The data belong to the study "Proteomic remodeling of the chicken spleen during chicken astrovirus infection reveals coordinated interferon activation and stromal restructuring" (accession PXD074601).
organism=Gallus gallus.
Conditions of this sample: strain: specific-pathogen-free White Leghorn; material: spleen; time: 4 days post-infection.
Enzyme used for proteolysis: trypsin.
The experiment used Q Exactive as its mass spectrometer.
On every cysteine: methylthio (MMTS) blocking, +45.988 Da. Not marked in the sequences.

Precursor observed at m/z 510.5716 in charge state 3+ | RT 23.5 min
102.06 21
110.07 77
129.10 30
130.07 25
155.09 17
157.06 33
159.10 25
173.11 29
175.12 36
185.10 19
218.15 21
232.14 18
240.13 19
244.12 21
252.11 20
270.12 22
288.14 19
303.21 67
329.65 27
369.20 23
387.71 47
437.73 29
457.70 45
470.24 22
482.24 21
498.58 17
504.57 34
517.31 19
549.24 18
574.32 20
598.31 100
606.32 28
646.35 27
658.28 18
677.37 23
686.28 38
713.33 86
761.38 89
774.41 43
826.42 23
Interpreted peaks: 175.12 = y1 +R | 232.14 = y2 +G | 369.20 = y3 +H | 470.24 = y4 +T | 598.31 = y6 +GA | 713.33 = y7 +N[Deamidated] | 826.42 = y8 +I | 482.24 = y9++ +H | 686.28 = b5-H2O | 457.70 = b7-H2O++ | 102.06 = a1 | 288.14 = a2 | 504.57 = p-H2O+++ | 110.07 = imm(H)
Proposed sequence: EWNHHIN[Deamidated]GATHGR
Probability: 99%
Also possible: -
Monoisotopic mass: 1528.6920 Da; Precursor error: +0.7 ppm; Intensity explained: 43%; Cleavages seen: 8 of 12; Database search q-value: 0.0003; Order not fixed by the main ion series: E1-H4, G8-A9